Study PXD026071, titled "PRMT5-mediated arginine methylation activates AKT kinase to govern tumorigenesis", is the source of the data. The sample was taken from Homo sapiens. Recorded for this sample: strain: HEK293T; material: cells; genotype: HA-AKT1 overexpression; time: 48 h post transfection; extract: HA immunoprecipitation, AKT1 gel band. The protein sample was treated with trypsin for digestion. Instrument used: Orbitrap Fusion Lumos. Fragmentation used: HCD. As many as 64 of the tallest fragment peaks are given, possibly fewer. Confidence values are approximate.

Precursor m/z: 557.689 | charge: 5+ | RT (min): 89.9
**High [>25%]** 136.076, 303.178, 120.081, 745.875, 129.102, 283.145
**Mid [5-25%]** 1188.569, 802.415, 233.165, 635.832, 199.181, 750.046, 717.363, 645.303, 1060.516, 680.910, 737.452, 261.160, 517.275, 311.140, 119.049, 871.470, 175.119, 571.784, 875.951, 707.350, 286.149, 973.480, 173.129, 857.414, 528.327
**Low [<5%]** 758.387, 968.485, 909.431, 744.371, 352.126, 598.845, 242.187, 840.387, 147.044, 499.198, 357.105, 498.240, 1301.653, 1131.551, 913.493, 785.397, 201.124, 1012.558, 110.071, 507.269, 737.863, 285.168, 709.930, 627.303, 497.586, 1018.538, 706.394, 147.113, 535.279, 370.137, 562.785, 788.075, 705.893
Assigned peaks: 175.119 y1 | 303.178 y2 | 517.275 y4 | 857.414 y7 | 571.784 y9++ | 635.832 y10++ | 717.363 y11++ | 745.875 y12++ | 497.586 y12+++ | 802.415 y13++ | 535.279 y13+++ | 875.951 y14++ | 1060.516 y18++ | 707.350 y18+++ | 750.046 y19+++ | 311.140 b2 | 285.168 y2-H2O | 286.149 y2-NH3 | 840.387 y7-NH3 | 283.145 a2 | 233.165 internal FL-CO | 242.187 internal LK | 261.160 internal FL | 370.137 internal ND[Dehydrated]GT | 120.081 immonium F | 136.076 immonium Y
Candidate peptides:
#1 YFLLKND[Dehydrated]GTFIGYKERPQDVDQR, probability 70%
#2 YFLLKNDGT[Dehydrated]FIGYKERPQDVDQR, probability 20%
Same sequence; the site is what is uncertain.
Precursor neutral mass: 2783.409 Da